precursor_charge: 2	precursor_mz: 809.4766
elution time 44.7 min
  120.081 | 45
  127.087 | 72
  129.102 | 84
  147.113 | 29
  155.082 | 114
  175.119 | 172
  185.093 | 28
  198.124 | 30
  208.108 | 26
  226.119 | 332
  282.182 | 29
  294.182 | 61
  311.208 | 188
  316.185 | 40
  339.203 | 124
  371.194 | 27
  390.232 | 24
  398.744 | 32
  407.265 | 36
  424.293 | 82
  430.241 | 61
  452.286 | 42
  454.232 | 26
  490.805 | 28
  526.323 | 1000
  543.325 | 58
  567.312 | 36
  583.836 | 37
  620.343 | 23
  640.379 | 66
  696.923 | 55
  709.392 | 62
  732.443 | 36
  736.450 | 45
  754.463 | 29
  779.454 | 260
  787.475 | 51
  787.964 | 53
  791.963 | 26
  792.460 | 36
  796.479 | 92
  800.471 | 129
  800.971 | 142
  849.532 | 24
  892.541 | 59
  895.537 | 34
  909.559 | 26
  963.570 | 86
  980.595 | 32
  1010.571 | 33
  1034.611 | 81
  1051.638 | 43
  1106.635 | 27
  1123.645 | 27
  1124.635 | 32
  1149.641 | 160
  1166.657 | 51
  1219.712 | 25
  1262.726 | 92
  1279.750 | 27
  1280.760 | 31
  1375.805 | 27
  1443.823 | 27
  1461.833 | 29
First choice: GPALLDAAIPRLGPTR
Confidence: 0.99
Modifications: none
Calculated monoisotopic mass: 1616.9362 Da
Error: +1.5 ppm
Share of listed intensity explained: 82%
Bonds covered: 11 of 15
Neutral mass: 1616.939 Da
Fragment ions: y(10)++ (526.323); b(3) (226.119); y(7)-NH3 (779.454); a(4) (311.208); y(1) (175.119); y(11)-NH3 (1149.641); p-NH3++ (800.971); p-H2O++ (800.471); b(4) (339.203); b(2) (155.082); y(7) (796.479); y(12)-NH3 (1262.726); y(9)-NH3 (963.570); a(5) (424.293); y(10)-NH3 (1034.611); a(2) (127.087); y(12)++ (640.379); b(8) (709.392); y(4) (430.241); y(8)-NH3 (892.541); y(5) (543.325); y(13)++ (696.923); y(11) (1166.657); y(10) (1051.638); b(5) (452.286); y(11)++ (583.836); b(6) (567.312); y(14)++ (732.443); y(9) (980.595); y(12) 13C (1280.760); a(3) (198.124); internal-PAL (282.182); y(9)++ (490.805); y(12) (1279.750); internal-LDAA (371.194); b(15) (1443.823); y(13)-NH3 (1375.805); b(3)-H2O (208.108); y(8) (909.559); b(7)-H2O (620.343)

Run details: Sample details: run type: standard. Fragmentation was done with HCD. The peptides are synthetic standards.